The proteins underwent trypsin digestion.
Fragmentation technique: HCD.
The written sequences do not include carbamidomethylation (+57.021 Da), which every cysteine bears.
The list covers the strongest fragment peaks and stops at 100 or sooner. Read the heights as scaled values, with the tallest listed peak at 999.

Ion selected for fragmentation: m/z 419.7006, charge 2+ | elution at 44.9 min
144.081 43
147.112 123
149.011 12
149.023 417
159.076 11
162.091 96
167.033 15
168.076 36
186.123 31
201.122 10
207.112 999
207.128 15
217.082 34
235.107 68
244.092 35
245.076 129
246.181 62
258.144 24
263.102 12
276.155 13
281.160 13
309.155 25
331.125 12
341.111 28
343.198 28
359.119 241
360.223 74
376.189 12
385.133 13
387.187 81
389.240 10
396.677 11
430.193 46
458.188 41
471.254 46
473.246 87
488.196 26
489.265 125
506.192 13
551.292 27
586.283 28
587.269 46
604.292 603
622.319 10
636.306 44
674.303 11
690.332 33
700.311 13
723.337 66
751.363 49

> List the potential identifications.
  SFDENVK, probability 0.99

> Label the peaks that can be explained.
* 147.11 = y1
* 207.11 = a2
* 217.08 = int DE-CO
* 235.11 = b2
* 244.09 = int EN
* 245.08 = int DE
* 246.18 = y2
* 263.10 = int FD
* 341.11 = int DEN-H2O
* 343.20 = y3-NH3
* 359.12 = int DEN
* 360.22 = y3
* 458.19 = int DENV
* 471.25 = y4-H2O
* 489.27 = y4
* 586.28 = y5-H2O
* 587.27 = y5-NH3
* 604.29 = y5
* 751.36 = y6